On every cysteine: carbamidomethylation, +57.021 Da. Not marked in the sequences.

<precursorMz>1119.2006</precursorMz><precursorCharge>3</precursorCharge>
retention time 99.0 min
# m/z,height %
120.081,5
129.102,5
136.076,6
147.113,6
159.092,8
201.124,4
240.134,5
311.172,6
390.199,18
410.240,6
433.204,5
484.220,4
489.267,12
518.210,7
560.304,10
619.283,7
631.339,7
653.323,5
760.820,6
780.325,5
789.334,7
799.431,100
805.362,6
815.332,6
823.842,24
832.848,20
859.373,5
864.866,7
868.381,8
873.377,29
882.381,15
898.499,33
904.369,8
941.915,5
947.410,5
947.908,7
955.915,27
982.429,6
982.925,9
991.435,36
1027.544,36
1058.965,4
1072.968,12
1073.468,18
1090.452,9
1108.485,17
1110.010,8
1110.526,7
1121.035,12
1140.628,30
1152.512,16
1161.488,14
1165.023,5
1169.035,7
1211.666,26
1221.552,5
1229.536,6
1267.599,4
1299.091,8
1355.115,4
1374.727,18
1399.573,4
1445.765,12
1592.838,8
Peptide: DGAHHGPTMWAGTNSGSVFAYALEVPAAAVGGEK
Probability correct: 99%
Other candidates: none found
Modified residues: none; Precursor mass error: +2.1 ppm; Matched intensity: 81%; Cleavages seen: 20 of 33; Source protein: Lethal(2) giant larvae protein homolog 1 (LLGL1, Q15334); Neutral mass: 3354.580 Da
Labelled peaks:
- y1 +K, 147.113
- y4 +GGE, 390.199
- y5 +V, 489.267
- y6 +A, 560.304
- y7 +A, 631.339
- y9 +PA, 799.431
- y10 +V, 898.499
- y11 +E, 1027.544
- y12 +L, 1140.628
- y13 +A, 1211.666
- y14 +Y, 1374.727
- y15 +A, 1445.765
- y16 +F, 1592.838
- b5, 518.210
- b9, 904.369
- b10 +W, 1090.452
- b11 +A, 1161.488
- b15++, 760.820
- b16++ +G, 789.334
- b17++ +S, 832.848
- b18++ +V, 882.381
- b19++ +F, 955.915
- b20++ +A, 991.435
- b21++ +Y, 1072.968
- b22++ +A, 1108.485
- b23++ +L, 1165.023
- y1-H2O, 129.102
- b16-H2O++, 780.325
- b17-H2O++, 823.842
- b18-H2O++, 873.377
- b19-NH3++, 947.410
- b20-H2O++, 982.429
- b20-NH3++, 982.925
- internal PAA, 240.134
- internal PAAA, 311.172
- internal PAAAV, 410.240
- Imm-F, 120.081
- Imm-Y, 136.076
- Imm-W, 159.092
- b19-NH3++ 13C, 947.908
- b21++ 13C, 1073.468

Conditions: Sample source (organism): Homo sapiens. Conditions of this sample: material: bladder tissue; method: LC-MS/MS, Q Exactive HF. Proteolysis was carried out with trypsin. Precursors were fragmented using HCD.